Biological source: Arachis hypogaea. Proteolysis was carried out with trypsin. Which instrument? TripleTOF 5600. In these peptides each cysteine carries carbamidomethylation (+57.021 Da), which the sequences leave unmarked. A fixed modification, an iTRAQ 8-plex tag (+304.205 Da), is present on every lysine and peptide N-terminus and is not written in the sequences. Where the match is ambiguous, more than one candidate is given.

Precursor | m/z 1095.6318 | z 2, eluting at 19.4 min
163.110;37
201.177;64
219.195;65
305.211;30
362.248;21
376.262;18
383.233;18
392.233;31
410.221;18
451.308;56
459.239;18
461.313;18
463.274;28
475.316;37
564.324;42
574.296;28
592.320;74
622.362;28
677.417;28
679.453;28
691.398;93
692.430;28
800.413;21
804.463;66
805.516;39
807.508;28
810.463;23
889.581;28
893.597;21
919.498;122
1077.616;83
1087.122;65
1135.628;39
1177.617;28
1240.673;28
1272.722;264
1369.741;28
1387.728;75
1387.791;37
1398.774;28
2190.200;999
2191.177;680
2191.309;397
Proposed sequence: SAEVINHVTQELGGK
P(correct): 0.90
PTMs: only the fixed ones; Molecular formula: C81[13C]14H160N26[15N]2O30; Precursor error: +10.3 ppm; Share of listed intensity explained: 19%; Backbone bonds with an ion: 6 of 14; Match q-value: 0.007; From protein: Lactoylglutathione lyase (Ahy_A04g021207, A0A445DJL0); Measured neutral mass: 2189.249 Da
Fragment matches:
y9 1272.722
b4 691.398
b3 592.320
b5 804.463
precursor-NH3 2+ 1087.122
y1 451.308
a3 564.324
intact tag 305.211
y10-NH3 1369.741
b2 463.274